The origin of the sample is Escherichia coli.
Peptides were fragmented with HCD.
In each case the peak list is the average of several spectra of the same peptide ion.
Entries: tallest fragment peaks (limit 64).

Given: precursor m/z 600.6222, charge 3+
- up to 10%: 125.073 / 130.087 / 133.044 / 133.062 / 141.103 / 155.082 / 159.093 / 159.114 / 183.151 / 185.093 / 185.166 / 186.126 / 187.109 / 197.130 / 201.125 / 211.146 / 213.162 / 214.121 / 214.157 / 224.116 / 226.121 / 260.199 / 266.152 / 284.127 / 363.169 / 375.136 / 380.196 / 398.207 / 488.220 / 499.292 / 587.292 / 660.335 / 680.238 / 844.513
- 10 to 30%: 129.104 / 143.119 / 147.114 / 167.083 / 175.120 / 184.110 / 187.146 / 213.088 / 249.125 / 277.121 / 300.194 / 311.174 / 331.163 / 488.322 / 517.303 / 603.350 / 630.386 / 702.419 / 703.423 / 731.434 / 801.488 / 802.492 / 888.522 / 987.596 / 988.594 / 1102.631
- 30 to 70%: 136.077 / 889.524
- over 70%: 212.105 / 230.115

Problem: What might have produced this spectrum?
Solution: FEYGC[Carbamidomethyl]SPDLTIEQLK [0.99]

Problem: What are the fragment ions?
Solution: [(136.08, "immonium Y"), (129.10, "y1-H2O"), (731.43, "y6"), (630.39, "y5"), (517.30, "y4"), (249.13, "a2"), (277.12, "b2"), (147.11, "y1"), (844.51, "y7"), (130.09, "y1-NH3"), (260.20, "y2"), (499.29, "y4-H2O"), (133.04, "immonium C(cam)")]